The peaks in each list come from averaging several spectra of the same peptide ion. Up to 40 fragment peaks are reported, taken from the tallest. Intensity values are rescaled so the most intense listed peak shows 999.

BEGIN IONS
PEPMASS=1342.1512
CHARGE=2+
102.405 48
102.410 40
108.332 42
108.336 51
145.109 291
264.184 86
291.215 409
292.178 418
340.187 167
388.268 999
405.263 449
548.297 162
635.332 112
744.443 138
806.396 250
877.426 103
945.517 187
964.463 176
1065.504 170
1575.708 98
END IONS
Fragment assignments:
- y1+, 291.215
- y2+, 388.268
- y3+, 548.297
- y4+, 635.332
- y6+, 806.396
- y7+, 877.426
- y8+, 964.463
- y9+, 1065.504
- y13+, 1575.708
- b1+, 292.178
- b2+, 405.263
- b5+, 744.443
- b7+, 945.517
- a1+, 264.184
- internal-PLE, 340.187
- intact tag, 145.109
Match: [iTRAQ4plex]-FLPLESNYPYSYTSAGNSC[Carbamidomethyl]PK[iTRAQ4plex] (99%)
Calculated mass: 2682.2879 Da
Explained intensity: 96%
Cleavages seen: 13 of 20
Species: Plasmodium falciparum
Order not shown by the fragments: P3-E5, S6-N7, P9-Y12, G16-N17

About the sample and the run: This one is from Plasmodium falciparum. Precursors were fragmented using HCD.